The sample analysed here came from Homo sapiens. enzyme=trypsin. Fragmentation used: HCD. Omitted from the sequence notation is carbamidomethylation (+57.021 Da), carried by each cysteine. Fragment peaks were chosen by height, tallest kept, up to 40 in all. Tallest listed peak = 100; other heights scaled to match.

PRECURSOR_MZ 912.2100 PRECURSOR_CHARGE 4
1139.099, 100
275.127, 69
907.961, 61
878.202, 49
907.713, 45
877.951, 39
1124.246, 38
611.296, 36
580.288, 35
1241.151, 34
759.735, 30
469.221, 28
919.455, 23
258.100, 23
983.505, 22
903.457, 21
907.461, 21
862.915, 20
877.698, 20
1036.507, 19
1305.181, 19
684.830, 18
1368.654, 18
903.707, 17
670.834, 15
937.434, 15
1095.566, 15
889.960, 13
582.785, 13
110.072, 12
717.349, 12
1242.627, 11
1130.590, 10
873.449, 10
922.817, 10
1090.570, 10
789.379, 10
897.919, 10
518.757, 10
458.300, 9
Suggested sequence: HHSLGGQYGVQGFPTIKIFGSNKNRPEDYQGGR via the M+1 peak 90%
Bond coverage: 14 of 32
Protein's organism: Homo sapiens
Stretches of unproven order: S3-Q7, Y8-G9, T15-I16, G20-D28, Y29-R33
Identified fragments:
- y20++, 1139.099
- b2, 275.127
- prec-NH3++++ isotope, 907.961
- y32++++ 2nd isotope, 878.202
- prec-NH3++++, 907.713
- y32++++ isotope, 877.951
- y31+++, 1124.246
- b12++, 611.296
- y5, 580.288
- y22++, 1241.151
- y20+++, 759.735
- b9++, 469.221
- y16++, 919.455
- y17++, 983.505
- prec-H2O++++, 907.461
- y15++, 862.915
- y32++++, 877.698
- b10, 1036.507
- y23++, 1305.181
- b13++, 684.830
- b13, 1368.654
- b9, 937.434
- b11++, 582.785
- imm(H), 110.072
- b7, 717.349
- y20-NH3++, 1130.590
- y19++, 1090.570
- y14++, 789.379
- b10++, 518.757